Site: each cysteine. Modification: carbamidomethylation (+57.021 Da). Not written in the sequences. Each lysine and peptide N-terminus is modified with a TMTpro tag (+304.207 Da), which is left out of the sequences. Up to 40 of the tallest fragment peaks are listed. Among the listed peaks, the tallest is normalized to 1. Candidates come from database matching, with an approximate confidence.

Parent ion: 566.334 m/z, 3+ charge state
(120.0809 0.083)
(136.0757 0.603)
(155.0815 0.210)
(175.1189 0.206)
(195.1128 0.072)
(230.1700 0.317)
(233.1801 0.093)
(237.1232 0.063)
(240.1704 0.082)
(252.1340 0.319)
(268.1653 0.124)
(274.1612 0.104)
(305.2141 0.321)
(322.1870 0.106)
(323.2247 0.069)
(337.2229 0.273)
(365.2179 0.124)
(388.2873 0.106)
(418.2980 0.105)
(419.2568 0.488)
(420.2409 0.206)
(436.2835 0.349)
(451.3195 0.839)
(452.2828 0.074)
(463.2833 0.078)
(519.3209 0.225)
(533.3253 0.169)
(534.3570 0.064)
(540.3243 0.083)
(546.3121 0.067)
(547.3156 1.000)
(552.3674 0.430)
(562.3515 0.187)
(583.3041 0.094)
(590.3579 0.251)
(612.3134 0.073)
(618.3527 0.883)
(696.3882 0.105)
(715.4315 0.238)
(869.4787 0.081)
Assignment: NQAPPGLYTK
Confidence in the match: 99%
PTMs: only the fixed ones
Matched intensity: 68%
Bonds covered: 7 of 9
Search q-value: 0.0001
Protein's organism: Rattus norvegicus
Ion assignments: 451.3195 -> y1; 552.3674 -> y2; 715.4315 -> y3; 540.3243 -> y7++; 419.2568 -> b1; 547.3156 -> b2; 618.3527 -> b3; 869.4787 -> b6; 534.3570 -> y2-H2O; 519.3209 -> a2; 590.3579 -> a3; 155.0815 -> internal PG; 195.1128 -> internal PP; 252.1340 -> internal PPG; 268.1653 -> internal PGL; 365.2179 -> internal PPGL; 136.0757 -> immonium Y; 305.2141 -> tag ion

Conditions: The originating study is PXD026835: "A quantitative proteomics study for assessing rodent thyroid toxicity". Sample species: Rattus norvegicus. Sample conditions: strain: Wistar (RjHan:WI), male; material: liver; fraction: 2. Protease: trypsin. MS/MS on Q Exactive HF, fragmentation by HCD.